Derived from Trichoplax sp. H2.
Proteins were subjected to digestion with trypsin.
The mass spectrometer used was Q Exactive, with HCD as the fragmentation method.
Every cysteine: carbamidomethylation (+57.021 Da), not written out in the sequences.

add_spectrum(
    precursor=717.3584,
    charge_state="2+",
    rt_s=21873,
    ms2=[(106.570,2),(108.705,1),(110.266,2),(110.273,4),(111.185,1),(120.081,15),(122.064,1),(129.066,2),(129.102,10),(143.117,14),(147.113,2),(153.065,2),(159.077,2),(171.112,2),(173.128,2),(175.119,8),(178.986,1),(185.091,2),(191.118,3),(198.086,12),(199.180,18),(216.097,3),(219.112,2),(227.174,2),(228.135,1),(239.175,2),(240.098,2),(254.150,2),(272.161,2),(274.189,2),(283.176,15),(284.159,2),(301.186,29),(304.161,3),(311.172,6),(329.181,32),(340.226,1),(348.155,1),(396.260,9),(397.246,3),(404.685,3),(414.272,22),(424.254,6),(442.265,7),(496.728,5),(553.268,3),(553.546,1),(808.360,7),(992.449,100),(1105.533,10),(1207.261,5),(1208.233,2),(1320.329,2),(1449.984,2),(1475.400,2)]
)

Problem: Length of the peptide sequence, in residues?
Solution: Peptide length = 13 residues.

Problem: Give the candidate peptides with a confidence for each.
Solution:
- GTGIIPSPMFEER (0.99)

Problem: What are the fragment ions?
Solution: 175.119 y1 +R | 304.161 y2 +E | 808.360 y6 | 404.685 y6^2+ | 992.449 y8 +PS | 496.728 y8^2+ | 1105.533 y9 +I | 553.268 y9^2+ | 159.077 b2 +GT | 216.097 b3 +G | 329.181 b4 +I | 442.265 b5 +I | 198.086 b3-18 | 311.172 b4-18 | 424.254 b5-18 | 301.186 a4 | 414.272 a5 | 143.117 GI-28 internal | 171.112 GI internal | 185.091 PS internal | 199.180 II-28 internal | 227.174 II internal | 254.150 TGI-18 internal | 272.161 TGI internal | 120.081 Imm-F